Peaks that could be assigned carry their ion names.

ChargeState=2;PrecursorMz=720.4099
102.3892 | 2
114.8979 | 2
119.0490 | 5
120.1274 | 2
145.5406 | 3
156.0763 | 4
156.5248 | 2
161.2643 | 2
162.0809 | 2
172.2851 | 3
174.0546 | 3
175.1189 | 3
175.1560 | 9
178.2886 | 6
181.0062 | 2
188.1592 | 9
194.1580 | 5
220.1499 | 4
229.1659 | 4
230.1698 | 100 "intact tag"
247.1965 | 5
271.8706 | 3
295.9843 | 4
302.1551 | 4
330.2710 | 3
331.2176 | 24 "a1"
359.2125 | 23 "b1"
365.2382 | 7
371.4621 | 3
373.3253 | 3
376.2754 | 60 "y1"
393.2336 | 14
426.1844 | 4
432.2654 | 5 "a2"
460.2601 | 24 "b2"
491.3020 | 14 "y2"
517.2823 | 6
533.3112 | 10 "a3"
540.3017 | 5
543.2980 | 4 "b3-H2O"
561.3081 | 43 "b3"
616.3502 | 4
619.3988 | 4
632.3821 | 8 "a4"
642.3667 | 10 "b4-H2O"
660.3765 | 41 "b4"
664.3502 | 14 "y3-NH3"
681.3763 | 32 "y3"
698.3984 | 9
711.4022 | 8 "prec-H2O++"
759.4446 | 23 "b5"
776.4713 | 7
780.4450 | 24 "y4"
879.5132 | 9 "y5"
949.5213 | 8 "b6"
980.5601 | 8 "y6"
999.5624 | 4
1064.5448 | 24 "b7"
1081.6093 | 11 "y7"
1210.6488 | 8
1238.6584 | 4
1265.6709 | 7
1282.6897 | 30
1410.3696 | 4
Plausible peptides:
1) [TMT6plex]-ETTVVW[Trp->Kynurenin]DK[TMT6plex]: strong
Modifications: a TMT 6/10/11-plex tag on the N-terminus, oxidation to kynurenine on W6 and a TMT 6/10/11-plex tag on K8
Precursor error: -1.5 ppm
Backbone bonds with an ion: 7 of 7

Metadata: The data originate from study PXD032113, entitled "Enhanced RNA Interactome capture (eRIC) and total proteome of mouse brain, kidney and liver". The sample analysed here came from Mus musculus. Sample details: strain: C57BL/6J; genotype: wild type. Digested with trypsin. Instrument for these spectra: Orbitrap Fusion Lumos.